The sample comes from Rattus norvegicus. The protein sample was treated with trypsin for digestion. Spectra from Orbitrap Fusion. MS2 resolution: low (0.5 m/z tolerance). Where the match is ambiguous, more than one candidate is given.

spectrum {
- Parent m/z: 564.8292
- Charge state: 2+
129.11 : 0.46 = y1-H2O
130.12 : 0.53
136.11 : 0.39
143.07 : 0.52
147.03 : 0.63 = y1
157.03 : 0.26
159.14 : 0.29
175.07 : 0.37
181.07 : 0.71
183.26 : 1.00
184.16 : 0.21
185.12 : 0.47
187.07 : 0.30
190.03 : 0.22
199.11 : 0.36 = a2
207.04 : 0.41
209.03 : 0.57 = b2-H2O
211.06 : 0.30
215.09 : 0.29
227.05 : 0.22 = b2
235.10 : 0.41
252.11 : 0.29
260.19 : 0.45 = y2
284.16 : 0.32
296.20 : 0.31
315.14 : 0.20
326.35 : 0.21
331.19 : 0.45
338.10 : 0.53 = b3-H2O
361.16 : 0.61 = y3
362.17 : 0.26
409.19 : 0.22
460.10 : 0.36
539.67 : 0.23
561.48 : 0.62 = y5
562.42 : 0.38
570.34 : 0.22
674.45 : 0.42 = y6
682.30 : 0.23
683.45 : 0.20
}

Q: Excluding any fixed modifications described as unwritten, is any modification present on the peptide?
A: None to report.

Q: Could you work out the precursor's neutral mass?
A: In daltons, 1127.644, from (m/z − 1.00728) × 2.

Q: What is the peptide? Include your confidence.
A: EPEVITVTLK
Estimated confidence: very strong
Not ruled out: -

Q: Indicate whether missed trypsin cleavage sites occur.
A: Count: 0.

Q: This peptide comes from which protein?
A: Afadin (Afdn, O35889), residues 1011 to 1020 (other genes whose proteins hold it: 1).

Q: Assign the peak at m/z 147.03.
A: m/z: 147.03 | Ion: y1 | Description: the last residue (K), charge 1+

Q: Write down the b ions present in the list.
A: b2.